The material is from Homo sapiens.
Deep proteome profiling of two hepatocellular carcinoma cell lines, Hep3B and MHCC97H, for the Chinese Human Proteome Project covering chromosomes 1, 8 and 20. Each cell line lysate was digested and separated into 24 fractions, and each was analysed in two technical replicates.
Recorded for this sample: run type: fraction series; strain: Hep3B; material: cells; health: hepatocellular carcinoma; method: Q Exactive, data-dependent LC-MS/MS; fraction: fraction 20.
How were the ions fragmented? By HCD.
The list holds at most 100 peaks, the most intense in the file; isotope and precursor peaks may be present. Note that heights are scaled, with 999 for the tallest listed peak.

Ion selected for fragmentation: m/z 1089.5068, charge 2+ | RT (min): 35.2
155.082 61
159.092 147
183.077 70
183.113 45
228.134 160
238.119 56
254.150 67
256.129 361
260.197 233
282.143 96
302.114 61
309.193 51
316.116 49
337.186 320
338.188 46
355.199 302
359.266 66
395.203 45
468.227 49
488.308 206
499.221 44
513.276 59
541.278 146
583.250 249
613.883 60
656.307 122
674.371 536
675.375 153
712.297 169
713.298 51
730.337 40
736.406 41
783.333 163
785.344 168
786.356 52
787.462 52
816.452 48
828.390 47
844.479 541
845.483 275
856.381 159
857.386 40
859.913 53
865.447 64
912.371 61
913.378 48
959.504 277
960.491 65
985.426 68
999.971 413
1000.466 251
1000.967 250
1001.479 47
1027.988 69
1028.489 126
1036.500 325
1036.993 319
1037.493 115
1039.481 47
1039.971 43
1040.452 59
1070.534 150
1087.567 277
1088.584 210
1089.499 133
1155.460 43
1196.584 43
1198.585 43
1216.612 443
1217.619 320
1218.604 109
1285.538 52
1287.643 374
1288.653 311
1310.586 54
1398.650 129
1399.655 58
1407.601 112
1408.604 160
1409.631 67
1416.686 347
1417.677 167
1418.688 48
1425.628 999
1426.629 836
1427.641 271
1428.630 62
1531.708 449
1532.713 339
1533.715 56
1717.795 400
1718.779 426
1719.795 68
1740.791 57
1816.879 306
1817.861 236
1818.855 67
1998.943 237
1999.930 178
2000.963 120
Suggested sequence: (+42.01)-M(+15.99)ATVWDEAEQDGIGEEVLK (prob. 90%)
Modified residues: acetylation on the N-terminus and oxidation on M1 | Calculated mass: 2176.9834 Da | Bond coverage: 14 of 18 | Observed mass: 2176.999 Da | Order not shown by the fragments: M1-T3, G14-E15, L18-K19
Explained peaks:
ion	m/z
imm(W)	159.092
internal GIG	228.134
y2	260.197
internal WD	302.114
internal DEA	316.116
y3	359.266
y4	488.308
y6	674.371
y6 iso1	675.375
y7	787.462
y8	844.479
y8 iso1	845.483
y9	959.504
y10-NH3	1070.534
y10	1087.567
precursor²⁺	1089.499
y11-H2O	1198.585
y11	1216.612
y11 iso1	1217.619
y12	1287.643
y12 iso1	1288.653
y13	1416.686
y14	1531.708
y14 iso1	1532.713
y14 iso2	1533.715
y15	1717.795
y16	1816.879